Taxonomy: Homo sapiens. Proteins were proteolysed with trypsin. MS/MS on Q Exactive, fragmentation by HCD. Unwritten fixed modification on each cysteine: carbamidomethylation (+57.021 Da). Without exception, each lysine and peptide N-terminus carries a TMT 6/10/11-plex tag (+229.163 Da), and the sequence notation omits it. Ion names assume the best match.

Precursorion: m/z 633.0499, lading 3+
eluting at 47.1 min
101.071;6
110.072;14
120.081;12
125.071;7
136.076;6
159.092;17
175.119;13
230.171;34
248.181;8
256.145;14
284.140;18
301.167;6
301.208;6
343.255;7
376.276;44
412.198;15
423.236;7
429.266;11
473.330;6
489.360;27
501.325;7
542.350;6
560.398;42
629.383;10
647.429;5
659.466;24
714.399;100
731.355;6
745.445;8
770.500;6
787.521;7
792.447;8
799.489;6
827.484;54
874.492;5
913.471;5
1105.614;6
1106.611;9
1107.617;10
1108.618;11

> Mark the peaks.
376.28 [y1 +K]; 489.36 [y2 +I]; 560.40 [y3 +A]; 659.47 [y4 +V]; 787.52 [y5 +Q]; 301.21 [b1 +A]; 429.27 [b2 +Q]; 542.35 [b3 +L]; 714.40 [b5 +GD]; 827.48 [b6 +L]; 770.50 [y5-NH3]; 799.49 [a6]; 256.15 [int PW-CO]; 284.14 [int PW]; 412.20 [int PWQ]; 101.07 [immonium Q]; 159.09 [immonium W]; 230.17 [tag ion]

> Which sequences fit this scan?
{"AQLGDLPWQVAIK": "near certain"}
Likely interfering peptide: SIAQYWLGCPAPGHL (3+, m/z 633.67): 423.24 [y4]; 501.33 [b3]; 629.38 [b4]; 792.45 [b5]